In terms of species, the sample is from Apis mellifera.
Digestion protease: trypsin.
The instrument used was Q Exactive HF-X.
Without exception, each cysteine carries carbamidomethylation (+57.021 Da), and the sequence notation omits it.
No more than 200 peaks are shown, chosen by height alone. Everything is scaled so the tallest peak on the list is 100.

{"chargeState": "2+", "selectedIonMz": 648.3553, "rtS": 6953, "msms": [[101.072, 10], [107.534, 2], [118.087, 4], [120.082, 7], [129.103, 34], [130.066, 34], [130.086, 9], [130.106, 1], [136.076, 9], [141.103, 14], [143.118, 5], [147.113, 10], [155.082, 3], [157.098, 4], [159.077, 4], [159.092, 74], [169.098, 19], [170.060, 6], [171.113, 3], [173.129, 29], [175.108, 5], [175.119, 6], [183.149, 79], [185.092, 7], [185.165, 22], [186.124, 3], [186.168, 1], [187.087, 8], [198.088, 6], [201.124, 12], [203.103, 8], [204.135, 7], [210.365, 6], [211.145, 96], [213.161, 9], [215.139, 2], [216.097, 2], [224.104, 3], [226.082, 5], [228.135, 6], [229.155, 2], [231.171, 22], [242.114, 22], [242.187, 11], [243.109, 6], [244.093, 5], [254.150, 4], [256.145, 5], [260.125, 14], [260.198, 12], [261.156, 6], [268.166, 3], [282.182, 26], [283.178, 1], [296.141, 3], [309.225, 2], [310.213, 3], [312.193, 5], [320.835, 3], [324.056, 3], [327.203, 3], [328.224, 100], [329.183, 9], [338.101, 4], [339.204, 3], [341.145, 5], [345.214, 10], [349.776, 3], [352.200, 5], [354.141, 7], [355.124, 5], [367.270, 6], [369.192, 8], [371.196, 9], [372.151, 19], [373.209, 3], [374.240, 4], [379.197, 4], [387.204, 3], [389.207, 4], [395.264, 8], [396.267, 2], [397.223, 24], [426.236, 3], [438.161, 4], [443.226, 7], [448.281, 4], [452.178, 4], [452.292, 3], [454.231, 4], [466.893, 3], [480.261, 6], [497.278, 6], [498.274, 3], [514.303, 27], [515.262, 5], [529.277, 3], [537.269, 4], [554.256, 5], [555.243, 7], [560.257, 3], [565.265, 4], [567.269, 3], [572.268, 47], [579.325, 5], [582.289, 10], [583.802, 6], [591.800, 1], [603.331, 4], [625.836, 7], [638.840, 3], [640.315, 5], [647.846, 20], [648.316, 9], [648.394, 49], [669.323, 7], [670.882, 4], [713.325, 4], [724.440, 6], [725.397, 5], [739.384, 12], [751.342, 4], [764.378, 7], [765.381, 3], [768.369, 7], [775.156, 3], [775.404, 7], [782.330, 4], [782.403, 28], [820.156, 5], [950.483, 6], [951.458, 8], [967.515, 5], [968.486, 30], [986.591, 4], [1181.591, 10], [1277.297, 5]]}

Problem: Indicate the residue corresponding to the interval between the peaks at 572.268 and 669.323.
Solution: The spacing comes out at 97.055. That corresponds to proline (P), residue mass 97.053.

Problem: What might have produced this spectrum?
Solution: TVQNEPIWPLV (99%)

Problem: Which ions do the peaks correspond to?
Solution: 101.072 Imm-Q; 118.087 y1; 159.092 Imm-W; 173.129 a2; 201.124 b2; 213.161 y2-H2O; 231.171 y2; 310.213 y3-H2O; 328.224 y3; 329.183 b3; 341.145 int(NEP); 354.141 int(QNE-H2O); 372.151 int(QNE); 397.223 int(PIW); 443.226 b4; 454.231 int(NEPI); 514.303 y4; 554.256 b5-H2O; 555.243 b5-NH3; 572.268 b5; 669.323 b6; 724.440 y6; 782.403 b7; 950.483 b8-H2O; 951.458 b8-NH3; 968.486 b8

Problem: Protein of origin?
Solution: Prosaposin isoform X1 (408808, A0A7M7GQ60), residues 372 to 382.

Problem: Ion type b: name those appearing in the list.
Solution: b2, b3, b4, b5, b6, b7 and b8.

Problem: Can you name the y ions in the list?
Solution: y1, y2, y3, y4 and y6.

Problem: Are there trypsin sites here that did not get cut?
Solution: Count: 0.